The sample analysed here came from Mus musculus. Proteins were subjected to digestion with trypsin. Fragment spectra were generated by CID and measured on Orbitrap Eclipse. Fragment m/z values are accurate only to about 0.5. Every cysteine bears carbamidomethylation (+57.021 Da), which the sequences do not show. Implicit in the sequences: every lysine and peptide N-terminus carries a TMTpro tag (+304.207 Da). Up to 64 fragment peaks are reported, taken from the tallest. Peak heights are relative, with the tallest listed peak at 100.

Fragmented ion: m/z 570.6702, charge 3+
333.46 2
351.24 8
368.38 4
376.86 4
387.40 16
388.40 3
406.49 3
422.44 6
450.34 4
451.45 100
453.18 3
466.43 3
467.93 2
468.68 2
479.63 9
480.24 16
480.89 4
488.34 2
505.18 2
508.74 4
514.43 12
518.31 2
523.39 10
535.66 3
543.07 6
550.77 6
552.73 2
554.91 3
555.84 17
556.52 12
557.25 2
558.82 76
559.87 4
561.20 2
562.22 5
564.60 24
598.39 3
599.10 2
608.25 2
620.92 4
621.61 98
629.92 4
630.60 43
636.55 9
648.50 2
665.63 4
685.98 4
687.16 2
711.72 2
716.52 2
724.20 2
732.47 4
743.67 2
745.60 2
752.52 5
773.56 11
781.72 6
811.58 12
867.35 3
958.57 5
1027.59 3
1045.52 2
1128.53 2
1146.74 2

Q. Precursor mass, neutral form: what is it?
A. 1708.989 Da, which is the difference m/z − 1.00728 multiplied by 3.

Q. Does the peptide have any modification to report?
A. The answer is no.

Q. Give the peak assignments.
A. {"376.86": "y4++", "450.34": "y5++", "451.45": "y1", "480.24": "b5++", "514.43": "b6-H2O++", "564.60": "y2", "621.61": "b8-H2O++", "630.60": "b8++", "665.63": "y3", "752.52": "y4", "811.58": "b4", "958.57": "b5", "1146.74": "b7"}

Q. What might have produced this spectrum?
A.
- TLEYFSTLK (0.99)